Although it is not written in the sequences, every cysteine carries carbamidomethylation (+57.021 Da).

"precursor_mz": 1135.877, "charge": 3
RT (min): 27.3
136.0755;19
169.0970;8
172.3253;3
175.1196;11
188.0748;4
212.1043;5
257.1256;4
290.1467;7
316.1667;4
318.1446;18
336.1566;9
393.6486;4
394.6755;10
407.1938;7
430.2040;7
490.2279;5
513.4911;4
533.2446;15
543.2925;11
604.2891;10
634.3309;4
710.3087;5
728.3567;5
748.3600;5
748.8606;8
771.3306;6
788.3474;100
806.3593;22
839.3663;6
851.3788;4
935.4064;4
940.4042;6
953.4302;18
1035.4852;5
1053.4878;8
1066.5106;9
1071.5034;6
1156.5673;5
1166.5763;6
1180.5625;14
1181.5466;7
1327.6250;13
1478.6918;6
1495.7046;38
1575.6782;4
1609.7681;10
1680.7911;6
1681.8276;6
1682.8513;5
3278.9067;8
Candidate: ATYATSDFTLLELNNAANPAFNLFW[Oxidation]AGWDR
Posterior probability: 90%
Theoretical neutral mass: 3404.6102 Da | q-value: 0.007 | Species: Achromobacter lyticus | Order taken from the database: A1-Y3, T5-D7, F8-L10, L11-A16, P19-A20, G27-W28
Peak assignments:
mz,ion
136.0755,immonium Y
169.0970,internal-PA
175.1196,y1
212.1043,internal-NP
257.1256,internal-NAA
290.1467,y2
316.1667,internal-PAF
318.1446,b3-H2O
336.1566,b3
394.6755,y6-H2O²⁺
407.1938,b4
490.2279,b5-H2O
533.2446,y4
543.2925,internal-PAFNL
604.2891,y5
710.3087,b7
748.3600,y12²⁺
748.8606,y12²⁺ M+1
788.3474,y6-H2O
806.3593,y6
839.3663,b8-H2O
935.4064,y7-H2O
940.4042,b9-H2O
953.4302,y7
1053.4878,b10-H2O
1066.5106,y8
1071.5034,b10
1166.5763,b11-H2O
1180.5625,y9
1327.6250,y10
1478.6918,y12-NH3
1495.7046,y12
1609.7681,y13
1680.7911,y14

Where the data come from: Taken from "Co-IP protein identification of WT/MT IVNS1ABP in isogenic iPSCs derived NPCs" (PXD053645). This sample is of Homo sapiens origin. Recorded for this sample: material: iPSC-derived neural progenitor cells; extract: IVNS1ABP antibody co-immunoprecipitation. Proteolysis: trypsin. Spectra were recorded on LTQ Orbitrap Elite using HCD fragmentation.